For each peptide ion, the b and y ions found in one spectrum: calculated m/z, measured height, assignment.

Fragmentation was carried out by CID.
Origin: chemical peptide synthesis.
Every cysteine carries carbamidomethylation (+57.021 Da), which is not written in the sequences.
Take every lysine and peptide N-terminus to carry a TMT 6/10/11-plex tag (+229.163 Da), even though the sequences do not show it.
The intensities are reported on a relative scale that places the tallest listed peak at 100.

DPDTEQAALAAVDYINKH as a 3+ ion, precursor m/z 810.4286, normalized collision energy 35
314.192 4 y3++
345.197 7 b1
370.734 2 y4++
442.250 3 b2
452.266 13 y5++
509.780 4 y6++
513.335 9 y2
557.277 11 b3
559.314 7 y7++
594.832 7 y8++
627.378 34 y3
630.351 8 y9++
658.325 15 b4
686.893 5 y10++
722.411 6 y11++
740.462 49 y4
757.930 7 y12++
787.367 16 b5
821.959 5 y13++
886.481 4 y14++
903.525 17 y5
915.426 8 b6
937.004 7 y15++
986.463 9 b7
994.518 1 y16++
1018.552 42 y6
1043.044 16 y17++
1057.500 24 b8
1117.620 25 y7
1137.604 100 b17++
1170.584 13 b9
1188.657 17 y8
1241.621 8 b10
1259.695 10 y9
1312.658 5 b11
1372.779 3 y10
1411.727 3 b12
1443.816 1 y11
1526.754 7 b13

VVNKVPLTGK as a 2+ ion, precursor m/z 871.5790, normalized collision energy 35
329.239 9 b1
376.276 24 y1
422.279 1 y6++
428.307 6 b2
433.297 10 y2
499.842 5 b5++
534.345 15 y3
542.350 7 b3
600.908 4 y7++
604.910 4 b7++
647.429 4 y4
655.434 5 b8++
657.929 7 y8++
683.945 3 b9++
707.463 29 y9++
744.482 100 y5
843.550 30 y6
899.608 31 b4
998.676 63 b5
1095.729 1 b6
1200.808 7 y7
1208.813 9 b7
1309.861 5 b8
1314.851 9 y8
1366.882 7 b9
1413.919 12 y9

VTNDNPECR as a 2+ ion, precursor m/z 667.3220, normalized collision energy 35
329.239 15 b1
335.150 54 y2
430.286 4 b2
464.192 8 y3
544.329 15 b3
561.245 12 y4
675.288 100 y5
773.399 42 b5
790.315 8 y6
904.358 8 y7
999.494 69 b7
1005.405 42 y8
1159.525 12 b8